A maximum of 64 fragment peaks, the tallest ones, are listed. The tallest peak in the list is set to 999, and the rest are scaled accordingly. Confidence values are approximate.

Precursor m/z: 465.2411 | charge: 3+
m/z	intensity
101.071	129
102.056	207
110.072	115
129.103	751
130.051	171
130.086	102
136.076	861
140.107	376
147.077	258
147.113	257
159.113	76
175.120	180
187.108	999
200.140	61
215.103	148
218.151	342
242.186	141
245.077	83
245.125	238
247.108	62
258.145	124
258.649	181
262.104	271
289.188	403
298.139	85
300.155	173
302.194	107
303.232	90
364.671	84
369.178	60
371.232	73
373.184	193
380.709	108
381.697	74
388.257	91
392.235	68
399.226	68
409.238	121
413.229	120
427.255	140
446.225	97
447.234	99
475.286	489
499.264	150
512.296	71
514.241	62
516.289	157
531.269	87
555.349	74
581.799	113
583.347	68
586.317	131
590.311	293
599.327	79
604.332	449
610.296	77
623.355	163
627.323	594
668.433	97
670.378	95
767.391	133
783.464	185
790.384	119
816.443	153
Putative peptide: DVRQQYESVAAK
Assignment confidence: almost certain
Modified residues: none
Chemical formula: C59H96N18O21
Intensity explained: 60%
Protein match: Vimentin (VIM, P08670)
Residues: 271-282
Ion assignments: y1 at 147.113; y2 at 218.151; y3 at 289.188; y4 at 388.257; y5 at 475.286; y6 at 604.332; y7 at 767.391; y10++ at 590.311; b2 at 215.103; b4 at 499.264; b5 at 627.323; b6 at 790.384; y1-H2O at 129.103; y1-NH3 at 130.086; y2-H2O at 200.140; y4-NH3 at 371.232; y6-H2O at 586.317; y10-NH3++ at 581.799; b5-NH3 at 610.296; a2 at 187.108; a5 at 599.327; internal SVA at 258.145; internal RQQ at 413.229; internal VRQQ at 512.296; Imm-Q at 101.071; Imm-E at 102.056; Imm-Y at 136.076

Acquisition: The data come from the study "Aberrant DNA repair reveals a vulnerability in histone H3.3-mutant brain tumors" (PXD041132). The sample was taken from Homo sapiens. The sample: strain: U2OS; material: cells (histone gel bands from total extract). Digestion enzyme: trypsin. Instrument: Q Exactive HF, HCD.